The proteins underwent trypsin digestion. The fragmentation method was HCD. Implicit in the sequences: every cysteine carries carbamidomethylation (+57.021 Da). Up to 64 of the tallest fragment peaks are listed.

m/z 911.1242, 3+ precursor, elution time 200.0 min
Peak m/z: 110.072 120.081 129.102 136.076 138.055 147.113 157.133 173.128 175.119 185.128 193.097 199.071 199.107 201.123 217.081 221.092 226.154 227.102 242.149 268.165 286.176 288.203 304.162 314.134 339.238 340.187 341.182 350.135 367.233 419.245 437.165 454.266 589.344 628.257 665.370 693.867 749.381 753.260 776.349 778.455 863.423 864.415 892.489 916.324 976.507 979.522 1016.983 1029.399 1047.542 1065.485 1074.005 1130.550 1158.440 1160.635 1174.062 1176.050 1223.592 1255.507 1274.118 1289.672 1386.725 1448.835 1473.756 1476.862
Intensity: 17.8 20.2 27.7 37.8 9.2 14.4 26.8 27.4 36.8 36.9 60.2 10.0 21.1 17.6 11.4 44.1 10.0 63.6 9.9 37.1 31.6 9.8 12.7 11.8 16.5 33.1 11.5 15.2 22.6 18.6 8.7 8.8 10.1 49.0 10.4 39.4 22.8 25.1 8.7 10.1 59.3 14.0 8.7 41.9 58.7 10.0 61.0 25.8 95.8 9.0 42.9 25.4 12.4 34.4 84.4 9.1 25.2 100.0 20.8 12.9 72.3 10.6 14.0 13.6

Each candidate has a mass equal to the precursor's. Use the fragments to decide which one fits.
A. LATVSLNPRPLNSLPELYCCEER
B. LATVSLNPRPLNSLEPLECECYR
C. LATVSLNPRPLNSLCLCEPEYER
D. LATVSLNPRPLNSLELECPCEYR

Option A. The number of matched b and y ions is 17 for A, 15 for B, 13 for C and 13 for D.

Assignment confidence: very strong
Peaks accounted for: {"y9": 1255.507, "y19++": 1174.062, "PE internal": 227.102, "y16++": 1016.983, "y9++": 628.257, "y17++": 1074.005, "y6": 916.324, "immonium Y": 136.076, "b3-H2O": 268.165, "b2": 185.128, "y1": 175.119, "LPE internal": 340.187, "b3": 286.176, "TV-CO internal": 173.128, "a2": 157.133, "y7": 1029.399, "y18++": 1130.550, "y20++": 1223.592, "y5": 753.260, "b4-H2O": 367.233, "PE-CO internal": 199.107, "y21++": 1274.118, "TV internal": 201.123, "b14": 1476.862, "y2": 304.162, "y8": 1158.440, "PRPLNS internal": 665.370, "b8-H2O": 778.455, "y17-NH3++": 1065.485, "b5-H2O": 454.266}